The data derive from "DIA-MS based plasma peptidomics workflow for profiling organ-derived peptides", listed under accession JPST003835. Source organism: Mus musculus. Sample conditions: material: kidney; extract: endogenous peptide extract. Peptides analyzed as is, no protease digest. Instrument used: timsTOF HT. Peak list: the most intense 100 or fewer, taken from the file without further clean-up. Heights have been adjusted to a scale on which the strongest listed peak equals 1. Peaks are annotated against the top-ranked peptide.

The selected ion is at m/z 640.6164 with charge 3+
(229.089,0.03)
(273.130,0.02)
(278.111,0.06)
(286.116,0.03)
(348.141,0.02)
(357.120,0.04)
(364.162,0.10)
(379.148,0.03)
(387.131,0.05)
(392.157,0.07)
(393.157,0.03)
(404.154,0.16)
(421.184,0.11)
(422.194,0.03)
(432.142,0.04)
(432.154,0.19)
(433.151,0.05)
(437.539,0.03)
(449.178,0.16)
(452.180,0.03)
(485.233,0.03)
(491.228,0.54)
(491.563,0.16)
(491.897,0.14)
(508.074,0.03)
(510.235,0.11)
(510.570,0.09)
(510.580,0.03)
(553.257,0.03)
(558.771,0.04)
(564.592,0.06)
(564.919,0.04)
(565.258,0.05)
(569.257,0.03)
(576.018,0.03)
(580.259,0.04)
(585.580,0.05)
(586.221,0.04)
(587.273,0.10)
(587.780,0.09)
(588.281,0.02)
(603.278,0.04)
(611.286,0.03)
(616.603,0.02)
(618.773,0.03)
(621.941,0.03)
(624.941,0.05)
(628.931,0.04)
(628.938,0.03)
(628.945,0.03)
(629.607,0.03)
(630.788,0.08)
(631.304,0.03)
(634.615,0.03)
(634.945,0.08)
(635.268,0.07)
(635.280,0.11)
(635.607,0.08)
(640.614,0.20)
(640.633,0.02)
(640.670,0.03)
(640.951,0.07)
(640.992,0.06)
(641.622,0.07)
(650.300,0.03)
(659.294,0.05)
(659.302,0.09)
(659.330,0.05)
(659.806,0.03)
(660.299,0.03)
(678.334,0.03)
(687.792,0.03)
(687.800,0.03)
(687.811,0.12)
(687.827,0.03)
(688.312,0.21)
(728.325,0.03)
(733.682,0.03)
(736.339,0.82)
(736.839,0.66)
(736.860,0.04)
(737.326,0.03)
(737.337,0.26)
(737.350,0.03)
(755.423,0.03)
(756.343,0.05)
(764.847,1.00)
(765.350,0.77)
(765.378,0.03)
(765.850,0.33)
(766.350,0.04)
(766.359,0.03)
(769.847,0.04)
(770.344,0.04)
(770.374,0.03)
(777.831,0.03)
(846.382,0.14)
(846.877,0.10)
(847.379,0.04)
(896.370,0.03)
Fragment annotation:
ion	m/z
a4	364.16
b4	392.16
b4 isotope	393.16
a5	421.18
b5-NH3	432.15
b5	449.18
y18^3+	564.59
b7-NH3	586.22
y12^2+	587.27
y12^2+ isotope	587.78
y12^2+ 2nd isotope	588.28
y13^2+	630.79
precursor-H2O^3+	634.62
precursor-NH3^3+	634.95
precursor-NH3^3+ isotope	635.28
y14-H2O^2+	650.30
y14^2+	659.30
y14^2+ isotope	659.81
y6-NH3	678.33
y15^2+	687.81
y16^2+	736.34
y16^2+ isotope	736.84
y16^2+ 2nd isotope	737.34
y17-NH3^2+	756.34
y17^2+	764.85
y17^2+ isotope	765.35
y17^2+ 2nd isotope	765.85
y17^2+ 3rd isotope	766.35
y18^2+	846.38
y18^2+ isotope	846.88
y18^2+ 2nd isotope	847.38
Candidate: GGNYGPGGSGGSGGYGGRSRY - 90%
Error: -1.7 ppm
Protein: Heterogeneous nuclear ribonucleoproteins A2/B1 (Hnrnpa2b1, O88569)
Residues: 333-353
Species: Mus musculus
Precursor neutral mass: 1918.827 Da
Order taken from the database: G1-N3, G10-Y21